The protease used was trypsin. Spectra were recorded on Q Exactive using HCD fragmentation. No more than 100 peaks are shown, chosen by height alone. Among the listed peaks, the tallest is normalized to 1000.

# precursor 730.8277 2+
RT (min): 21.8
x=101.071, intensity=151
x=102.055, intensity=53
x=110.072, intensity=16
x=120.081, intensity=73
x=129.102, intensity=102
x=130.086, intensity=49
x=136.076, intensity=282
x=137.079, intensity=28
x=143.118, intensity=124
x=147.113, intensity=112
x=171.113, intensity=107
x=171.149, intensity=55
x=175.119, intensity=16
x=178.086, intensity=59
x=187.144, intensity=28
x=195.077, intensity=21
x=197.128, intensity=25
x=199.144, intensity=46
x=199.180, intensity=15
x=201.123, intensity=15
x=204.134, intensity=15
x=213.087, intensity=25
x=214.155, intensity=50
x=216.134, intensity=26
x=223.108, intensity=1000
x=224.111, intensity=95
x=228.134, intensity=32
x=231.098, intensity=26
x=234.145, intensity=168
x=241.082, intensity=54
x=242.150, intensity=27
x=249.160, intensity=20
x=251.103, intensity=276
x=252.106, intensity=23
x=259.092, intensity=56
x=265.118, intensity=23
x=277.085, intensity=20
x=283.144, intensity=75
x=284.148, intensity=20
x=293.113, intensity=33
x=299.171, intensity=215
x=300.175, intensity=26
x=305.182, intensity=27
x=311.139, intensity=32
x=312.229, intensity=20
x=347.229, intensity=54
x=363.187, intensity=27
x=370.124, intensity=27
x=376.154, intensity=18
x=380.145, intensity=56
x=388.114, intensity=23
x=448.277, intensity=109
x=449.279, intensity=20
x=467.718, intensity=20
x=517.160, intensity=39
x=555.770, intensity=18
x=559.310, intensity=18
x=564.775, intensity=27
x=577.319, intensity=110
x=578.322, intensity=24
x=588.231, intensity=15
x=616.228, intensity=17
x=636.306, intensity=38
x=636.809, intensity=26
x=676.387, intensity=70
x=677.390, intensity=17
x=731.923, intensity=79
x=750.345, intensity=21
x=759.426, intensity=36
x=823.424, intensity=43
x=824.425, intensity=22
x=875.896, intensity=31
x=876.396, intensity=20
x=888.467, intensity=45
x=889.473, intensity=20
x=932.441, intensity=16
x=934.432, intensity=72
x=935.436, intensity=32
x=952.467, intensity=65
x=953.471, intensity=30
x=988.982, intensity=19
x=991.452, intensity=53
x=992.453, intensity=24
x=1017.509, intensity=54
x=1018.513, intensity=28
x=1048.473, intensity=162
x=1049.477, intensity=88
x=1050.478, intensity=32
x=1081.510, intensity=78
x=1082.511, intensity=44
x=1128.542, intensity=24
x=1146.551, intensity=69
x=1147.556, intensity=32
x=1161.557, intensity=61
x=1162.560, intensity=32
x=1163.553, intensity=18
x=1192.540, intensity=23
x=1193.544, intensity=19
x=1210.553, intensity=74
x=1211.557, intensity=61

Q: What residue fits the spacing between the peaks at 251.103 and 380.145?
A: gap=129.042; residue=glutamate (E); residue mass=129.043

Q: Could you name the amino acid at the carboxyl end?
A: Lysine (K).

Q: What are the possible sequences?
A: SYEQ[+0.9840]EM[+15.9949]VETLSK (confidence 99%)

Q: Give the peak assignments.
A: 102.055 = Imm-E | 129.102 = y1-H2O | 130.086 = y1-NH3 | 136.076 = Imm-Y | 137.079 = Imm-Y M+1 | 147.113 = y1 | 201.123 = internal LS | 213.087 = internal ET-H2O | 216.134 = y2-H2O | 223.108 = a2 | 224.111 = a2 M+1 | 231.098 = internal ET | 234.145 = y2 | 241.082 = internal EQ[+0.9840]-H2O | 251.103 = b2 | 252.106 = b2 M+1 | 259.092 = internal EQ[+0.9840] | 265.118 = internal YE-CO | 277.085 = internal EM[+15.9949] | 293.113 = internal YE | 347.229 = y3 | 376.154 = internal EM[+15.9949]V | 380.145 = b3 | 448.277 = y4 | 449.279 = y4 M+1 | 559.310 = y5-H2O | 577.319 = y5 | 578.322 = y5 M+1 | 676.387 = y6 | 677.390 = y6 M+1 | 759.426 = y7-CH4SO | 823.424 = y7 | 824.425 = y7 M+1 | 888.467 = y8-CH4SO | 889.473 = y8-CH4SO M+1 | 952.467 = y8 | 953.471 = y8 M+1 | 1017.509 = y9-CH4SO | 1018.513 = y9-CH4SO M+1 | 1081.510 = y9 | 1082.511 = y9 M+1 | 1146.551 = y10-CH4SO | 1147.556 = y10-CH4SO M+1 | 1192.540 = y10-H2O | 1193.544 = y10-H2O M+1 | 1210.553 = y10 | 1211.557 = y10 M+1

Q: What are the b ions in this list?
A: b2 and b3.

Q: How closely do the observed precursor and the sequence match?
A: Referenced to the computed m/z of 730.8267, the error is +1.4 ppm.

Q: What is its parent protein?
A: Succinyl-diaminopimelate desuccinylase (COPRO5265_0246, B5Y767, Coprothermobacter proteolyticus), residues 10 to 21.

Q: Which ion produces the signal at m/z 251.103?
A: The signal at m/z 251.103 is annotated b2: the first 2 residues (SY), charge 1+.